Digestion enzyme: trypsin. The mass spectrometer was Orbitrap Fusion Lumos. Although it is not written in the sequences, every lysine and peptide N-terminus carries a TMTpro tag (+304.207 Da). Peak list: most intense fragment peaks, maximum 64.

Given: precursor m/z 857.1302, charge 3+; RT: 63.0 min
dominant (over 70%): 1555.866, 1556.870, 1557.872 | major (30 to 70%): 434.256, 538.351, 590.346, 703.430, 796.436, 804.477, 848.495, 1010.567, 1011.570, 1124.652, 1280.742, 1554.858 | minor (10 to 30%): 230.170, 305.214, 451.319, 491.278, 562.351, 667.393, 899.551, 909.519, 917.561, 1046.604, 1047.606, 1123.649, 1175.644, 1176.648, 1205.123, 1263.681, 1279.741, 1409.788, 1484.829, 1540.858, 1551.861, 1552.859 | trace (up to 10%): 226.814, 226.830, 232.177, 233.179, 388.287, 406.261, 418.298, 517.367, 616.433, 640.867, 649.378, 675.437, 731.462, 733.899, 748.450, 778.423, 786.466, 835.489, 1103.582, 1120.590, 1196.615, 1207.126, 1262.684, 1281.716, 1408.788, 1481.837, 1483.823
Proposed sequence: LVVDQEDADGRFATPEAK [probable]
Modified residues: only the fixed ones
Error: +0.3 ppm
Backbone bonds with an ion: 8 of 17
Peak assignments: whole tag = 305.214; b1 = 418.298; y1 = 451.319; b2 = 517.367; b3 = 616.433; y9++ = 640.867; b4 = 731.462; y11++ = 733.899; y4 = 748.450; b7 = 1103.582
Apparently also in the isolation window: EGVITIEESK, 2+, precursor 857.00. Ions: b2 = 491.278; y2 = 538.351; b3 = 590.346; y3 = 667.393; b4 = 703.430; y4 = 796.436; b5 = 804.477; y5 = 909.519; b6 = 917.561; y6 = 1010.567; b7 = 1046.604; y7 = 1123.649; b8 = 1175.644; b9 = 1262.684; y9 = 1279.741